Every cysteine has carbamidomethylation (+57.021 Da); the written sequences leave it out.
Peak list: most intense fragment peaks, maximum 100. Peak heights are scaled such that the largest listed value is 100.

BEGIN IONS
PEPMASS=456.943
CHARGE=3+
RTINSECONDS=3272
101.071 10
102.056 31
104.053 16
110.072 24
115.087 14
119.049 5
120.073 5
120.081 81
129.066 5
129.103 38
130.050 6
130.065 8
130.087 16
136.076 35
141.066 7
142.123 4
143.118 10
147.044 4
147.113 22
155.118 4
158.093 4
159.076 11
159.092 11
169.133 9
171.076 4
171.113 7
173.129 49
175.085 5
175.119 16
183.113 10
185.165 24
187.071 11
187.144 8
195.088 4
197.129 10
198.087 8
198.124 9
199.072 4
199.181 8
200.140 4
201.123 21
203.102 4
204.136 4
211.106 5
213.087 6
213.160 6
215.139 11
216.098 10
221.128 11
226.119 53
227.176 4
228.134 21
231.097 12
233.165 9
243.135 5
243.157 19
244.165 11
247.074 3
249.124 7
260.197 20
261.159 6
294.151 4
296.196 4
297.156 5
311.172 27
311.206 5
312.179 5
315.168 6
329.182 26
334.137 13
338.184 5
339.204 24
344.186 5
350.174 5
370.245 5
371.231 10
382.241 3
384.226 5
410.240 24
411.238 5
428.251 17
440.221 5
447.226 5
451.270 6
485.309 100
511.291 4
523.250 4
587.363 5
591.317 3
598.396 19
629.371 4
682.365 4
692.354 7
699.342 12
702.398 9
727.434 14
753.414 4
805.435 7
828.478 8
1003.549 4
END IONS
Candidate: LNTVITELPQLK
Conf.: near certain
Modified residues: none
Chemical formula: C62H109N15O19
Calculated monoisotopic mass: 1367.8024 Da
Cleavages seen: 9 of 11
Stretches of unproven order: L1-N2, P9-Q10
Interpreted peaks: 147.11 [y1 +K], 260.20 [y2 +L], 485.31 [y4 +PQ], 243.16 [y4 2+], 598.40 [y5 +L], 727.43 [y6 +E], 828.48 [y7 +T], 228.13 [b2 +LN], 329.18 [b3 +T], 428.25 [b4 +V], 129.10 [y1-H2O], 130.09 [y1-NH3], 370.25 [y3-H2O], 371.23 [y3-NH3], 211.11 [b2-NH3], 311.17 [b3-H2O], 410.24 [b4-H2O], 753.41 [b7-H2O], 200.14 [a2], 451.27 [p-NH3 3+], 297.16 [NTV-H2O internal], 315.17 [NTV internal], 339.20 [LPQ internal], 101.07 [Q immonium], 102.06 [E immonium]

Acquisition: Protein cleavage by trypsin. MS2 fragmentation method: HCD.